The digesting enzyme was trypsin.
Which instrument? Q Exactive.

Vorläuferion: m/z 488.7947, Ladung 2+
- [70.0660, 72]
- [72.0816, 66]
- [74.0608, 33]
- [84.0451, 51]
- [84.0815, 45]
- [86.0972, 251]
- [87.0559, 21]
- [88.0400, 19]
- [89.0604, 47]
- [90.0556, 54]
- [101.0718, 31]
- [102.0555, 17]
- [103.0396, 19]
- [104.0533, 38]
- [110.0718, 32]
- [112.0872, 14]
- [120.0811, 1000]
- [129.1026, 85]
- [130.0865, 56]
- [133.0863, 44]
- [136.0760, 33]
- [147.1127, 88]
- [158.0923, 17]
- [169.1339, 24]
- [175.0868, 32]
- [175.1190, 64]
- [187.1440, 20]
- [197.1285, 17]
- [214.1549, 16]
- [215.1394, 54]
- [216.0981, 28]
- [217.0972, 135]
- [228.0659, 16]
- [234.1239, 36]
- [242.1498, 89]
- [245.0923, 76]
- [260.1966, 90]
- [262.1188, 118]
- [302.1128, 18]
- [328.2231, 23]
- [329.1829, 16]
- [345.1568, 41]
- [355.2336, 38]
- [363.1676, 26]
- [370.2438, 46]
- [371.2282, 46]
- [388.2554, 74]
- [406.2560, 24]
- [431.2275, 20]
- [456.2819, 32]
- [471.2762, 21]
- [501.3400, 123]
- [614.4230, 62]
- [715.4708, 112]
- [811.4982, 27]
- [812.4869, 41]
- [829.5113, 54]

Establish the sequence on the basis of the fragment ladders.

The precursor is at m/z 488.7947, its charge is 2+, and its neutral mass is 975.575 Da.

y ladder from the C-terminus, baseline water + proton = 19.018:
y1 147.1127: +128.0949 = K
y2 260.1966: +113.0839 = L/I
y3 388.2554: +128.0588 = Q
y4 501.3400: +113.0846 = L/I
y5 614.4230: +113.0830 = L/I
y6 715.4708: +101.0478 = T
y7 829.5113: +114.0405 = N
Step from the final y ion to the whole peptide (MH+): 147.07 = F

From the N-terminus, the b series, with one proton (1.007) as its origin:
b2 262.1188: +261.1115 = possibly F + N
b3 363.1676: +101.0488 = T

The matched peptide is FNTLIQIK, calculated mass 975.575 Da. Telling L from I takes more than these masses.

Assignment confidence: 0.99
Peaks accounted for: 147.1127 -> y1, 260.1966 -> y2, 388.2554 -> y3, 501.3400 -> y4, 614.4230 -> y5, 715.4708 -> y6, 829.5113 -> y7, 262.1188 -> b2, 363.1676 -> b3, 129.1026 -> y1-H2O, 130.0865 -> y1-NH3, 370.2438 -> y3-H2O, 371.2282 -> y3-NH3, 811.4982 -> y7-H2O, 812.4869 -> y7-NH3, 406.2560 -> y7-H2O(2+), 245.0923 -> b2-NH3, 345.1568 -> b3-H2O, 234.1239 -> a2, 187.1440 -> int(TL-CO), 197.1285 -> int(TL-H2O), 214.1549 -> int(IQ-CO), 215.1394 -> int(TL), 216.0981 -> int(NT), 242.1498 -> int(IQ), 328.2231 -> int(TLI), 329.1829 -> int(NTL), 355.2336 -> int(LIQ), 456.2819 -> int(TLIQ), 74.0608 -> T immonium, 84.0451 -> Q-NH3 immonium, 84.0815 -> K-NH3 immonium, 86.0972 -> L/I immonium, 87.0559 -> N immonium, 101.0718 -> Q immonium, 120.0811 -> F immonium